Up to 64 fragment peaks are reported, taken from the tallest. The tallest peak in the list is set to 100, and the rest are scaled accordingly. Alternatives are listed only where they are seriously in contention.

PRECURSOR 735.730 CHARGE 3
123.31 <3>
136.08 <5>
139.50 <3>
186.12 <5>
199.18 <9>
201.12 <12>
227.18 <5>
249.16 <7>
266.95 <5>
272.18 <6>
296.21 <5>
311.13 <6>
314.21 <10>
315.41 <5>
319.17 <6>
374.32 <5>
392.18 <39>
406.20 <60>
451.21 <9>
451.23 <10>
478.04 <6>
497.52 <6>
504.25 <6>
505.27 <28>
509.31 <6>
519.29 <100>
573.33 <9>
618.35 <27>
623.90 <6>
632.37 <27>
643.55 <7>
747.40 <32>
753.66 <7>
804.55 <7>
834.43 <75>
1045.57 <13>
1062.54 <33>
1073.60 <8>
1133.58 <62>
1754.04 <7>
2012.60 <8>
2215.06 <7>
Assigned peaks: y3 +SGR (319.17), y4 +S (406.20), y5 +I (519.29), y6 +L (632.37), y7 +D (747.40), y8 +S (834.43), y10 +DL (1062.54), y11 +A (1133.58), b3 +LYD (392.18), b4 +L (505.27), b5 +L (618.35), a2 (249.16), internal-LL-CO (199.18), internal-LS (201.12), internal-LL (227.18), internal-LIS (314.21), Imm-Y (136.08)
Possible peptides:
#1 LYDLLLQNVADLSDLISSGR | secure
Calculated monoisotopic mass: 2204.1689 Da | Bond coverage: 11 of 19 | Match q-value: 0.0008 | Order not shown by the fragments: L1-D3, L6-V9, D11-L12, S18-R20

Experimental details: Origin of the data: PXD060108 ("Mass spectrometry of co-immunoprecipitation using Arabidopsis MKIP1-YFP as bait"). Sample: Arabidopsis thaliana. The sample: strain: Col-0; extract: anti-YFP co-immunoprecipitate. Enzyme: trypsin. Run on Q Exactive. These are deconvoluted peaks, so an ion of higher charge, the precursor included, can appear at its 1+ m/z.